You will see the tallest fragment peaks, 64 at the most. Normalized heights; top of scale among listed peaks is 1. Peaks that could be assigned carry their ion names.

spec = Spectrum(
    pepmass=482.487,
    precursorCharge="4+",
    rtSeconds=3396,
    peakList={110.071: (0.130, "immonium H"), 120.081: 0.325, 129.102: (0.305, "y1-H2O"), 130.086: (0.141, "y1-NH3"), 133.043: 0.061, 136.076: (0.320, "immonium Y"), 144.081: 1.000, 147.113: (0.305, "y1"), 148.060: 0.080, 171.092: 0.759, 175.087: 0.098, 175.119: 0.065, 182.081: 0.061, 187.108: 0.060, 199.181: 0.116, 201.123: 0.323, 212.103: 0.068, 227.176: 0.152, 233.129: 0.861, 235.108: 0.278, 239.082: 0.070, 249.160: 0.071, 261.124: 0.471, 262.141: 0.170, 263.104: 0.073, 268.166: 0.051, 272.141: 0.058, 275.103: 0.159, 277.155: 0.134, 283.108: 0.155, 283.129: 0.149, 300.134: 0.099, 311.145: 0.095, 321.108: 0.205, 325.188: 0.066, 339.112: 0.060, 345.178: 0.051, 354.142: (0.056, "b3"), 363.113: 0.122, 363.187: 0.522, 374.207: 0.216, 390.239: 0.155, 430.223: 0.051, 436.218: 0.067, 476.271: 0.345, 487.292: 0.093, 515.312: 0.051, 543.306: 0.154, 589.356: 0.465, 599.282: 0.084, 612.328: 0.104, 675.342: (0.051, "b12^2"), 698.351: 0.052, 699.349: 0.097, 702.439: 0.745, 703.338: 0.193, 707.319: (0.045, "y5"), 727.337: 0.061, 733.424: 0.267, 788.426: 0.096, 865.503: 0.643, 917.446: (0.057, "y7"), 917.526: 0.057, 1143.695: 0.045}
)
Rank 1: SEHIVTVEDPIEYMHK (0.90)
Calculated mass: 1925.9193 Da
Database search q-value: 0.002
Precursor neutral mass: 1925.919 Da

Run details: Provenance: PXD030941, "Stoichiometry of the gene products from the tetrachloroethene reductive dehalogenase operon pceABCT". Enzyme used for proteolysis: trypsin. Analysis was carried out on Orbitrap Exploris 480.